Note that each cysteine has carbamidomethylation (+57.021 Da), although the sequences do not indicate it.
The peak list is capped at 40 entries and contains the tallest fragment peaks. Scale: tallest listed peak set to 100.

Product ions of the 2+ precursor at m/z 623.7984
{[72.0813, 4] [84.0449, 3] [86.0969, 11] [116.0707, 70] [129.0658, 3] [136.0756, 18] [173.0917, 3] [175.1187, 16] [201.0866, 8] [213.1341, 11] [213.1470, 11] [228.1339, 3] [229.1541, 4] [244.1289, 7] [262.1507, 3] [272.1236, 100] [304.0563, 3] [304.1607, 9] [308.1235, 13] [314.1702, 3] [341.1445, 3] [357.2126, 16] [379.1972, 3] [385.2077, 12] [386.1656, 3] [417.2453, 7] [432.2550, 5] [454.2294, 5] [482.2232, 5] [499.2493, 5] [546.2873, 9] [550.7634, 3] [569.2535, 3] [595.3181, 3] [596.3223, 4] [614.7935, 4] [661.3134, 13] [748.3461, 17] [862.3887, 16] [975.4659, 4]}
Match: AGE(me)LNSDELER
Certainty: 90%
Precursor mass error: -1.2 ppm
Intensity explained: 63%
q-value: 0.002
Protein match: Small subunit ribosomal protein S18 (CNAG_04883, J9VXH5)
Position in protein: 59-69
Species: Cryptococcus neoformans
Residues the ladder does not order: A1-G2
Fragment ions:
  84.0449 imm(E-H2O)
  86.0969 imm(L/I)
  129.0658 b2
  173.0917 GE(me)-CO internal
  175.1187 y1
  201.0866 GE(me) internal
  228.1339 LN internal
  244.1289 a3
  272.1236 b3
  304.1607 y2
  314.1702 GE(me)L internal
  357.2126 a4
  385.2077 b4
  417.2453 y3
  482.2232 b5-NH3
  499.2493 b5
  546.2873 y4
  550.7634 y9-H2O++
  569.2535 b6-NH3
  614.7935 precursor-H2O++
  661.3134 y5
  748.3461 y6
  862.3887 y7
  975.4659 y8

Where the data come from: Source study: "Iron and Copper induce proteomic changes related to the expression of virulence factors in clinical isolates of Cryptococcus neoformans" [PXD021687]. This sample is of Cryptococcus neoformans VNI origin. The study asks how combined iron and copper exposure changes the cytoplasmic proteome of two clinical isolates of Cryptococcus neoformans var. grubii VNI with high and low pathogenicity. Each isolate was grown in minimal medium with or without 50 µM iron plus 500 µM copper, in four biological replicates, and the conditions were compared by label-free quantitative proteomics. Conditions of this sample: strain: clinical isolate 2807 (VNI); material: cytoplasmic protein extract of yeast cells; medium: minimal medium. Enzyme: trypsin. Data acquired on Q Exactive HF.